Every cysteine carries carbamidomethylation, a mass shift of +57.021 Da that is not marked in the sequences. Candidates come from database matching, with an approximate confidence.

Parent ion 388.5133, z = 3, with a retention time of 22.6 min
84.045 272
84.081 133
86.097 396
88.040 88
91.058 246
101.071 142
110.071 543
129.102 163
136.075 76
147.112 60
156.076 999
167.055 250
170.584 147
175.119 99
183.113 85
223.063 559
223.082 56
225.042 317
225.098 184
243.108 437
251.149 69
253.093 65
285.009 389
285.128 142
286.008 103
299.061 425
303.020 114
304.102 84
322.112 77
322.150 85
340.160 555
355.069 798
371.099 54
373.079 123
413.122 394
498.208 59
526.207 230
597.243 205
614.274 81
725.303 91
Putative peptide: DCHLAQVPSH
Confidence: 99%
Mods: only the fixed ones
Calculated monoisotopic mass: 1162.5189 Da
Explained intensity: 52%
Protein match: Serotransferrin (TF, P02787)
Position in protein: 259-268
Taxon: Homo sapiens
Measured neutral mass: 1162.518 Da
Residues whose order the peaks leave open: D1-H3
Marked peaks:
m/z 84.05: immonium Q-NH3
m/z 86.10: immonium L/I
m/z 88.04: a1
m/z 101.07: immonium Q
m/z 110.07: immonium H
m/z 156.08: y1
m/z 170.58: y3(2+)
m/z 225.10: y2-H2O
m/z 243.11: y2
m/z 251.15: HL internal
m/z 322.15: y3-H2O
m/z 340.16: y3
m/z 413.12: b3
m/z 498.21: a4
m/z 526.21: b4
m/z 597.24: b5
m/z 725.30: b6

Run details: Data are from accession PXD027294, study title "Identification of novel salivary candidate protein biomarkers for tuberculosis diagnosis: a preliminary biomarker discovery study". The sample was prepared from Homo sapiens. Salivary proteins methanol/chloroform precipitated, FASP trypsin digestion, C18 desalting; nanoLC C18 (60 min 6-40% acetonitrile gradient) on Q Exactive Orbitrap, top-10 data-dependent acquisition, positive mode. Sample conditions: material: saliva. Cleavage enzyme: trypsin. Instrument: Q Exactive, HCD.